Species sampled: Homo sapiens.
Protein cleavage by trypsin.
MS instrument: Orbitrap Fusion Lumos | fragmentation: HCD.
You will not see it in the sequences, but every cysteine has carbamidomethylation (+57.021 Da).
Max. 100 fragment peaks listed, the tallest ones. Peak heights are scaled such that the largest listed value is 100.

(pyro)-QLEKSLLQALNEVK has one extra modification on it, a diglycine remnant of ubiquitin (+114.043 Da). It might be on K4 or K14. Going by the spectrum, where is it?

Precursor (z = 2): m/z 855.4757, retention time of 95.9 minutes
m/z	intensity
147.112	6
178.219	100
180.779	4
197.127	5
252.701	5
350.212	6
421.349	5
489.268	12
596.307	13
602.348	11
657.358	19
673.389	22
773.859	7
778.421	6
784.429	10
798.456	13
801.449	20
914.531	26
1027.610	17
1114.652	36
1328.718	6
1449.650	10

Evidence: y6 at 673.389, y8 at 914.531 and y10 at 1114.652. Fits K4. Does not fit K14. Modified at K4: (pyro)-QLEK(gg)SLLQALNEVK.

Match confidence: 99%
Fragment matches: y1 147.112 | a2 197.127 | y4 489.268 | b4 596.307 | y5 602.348 | y6 673.389 | b6-H2O 778.421 | y7-NH3 784.429 | y7 801.449 | y8 914.531 | y9 1027.610 | y10 1114.652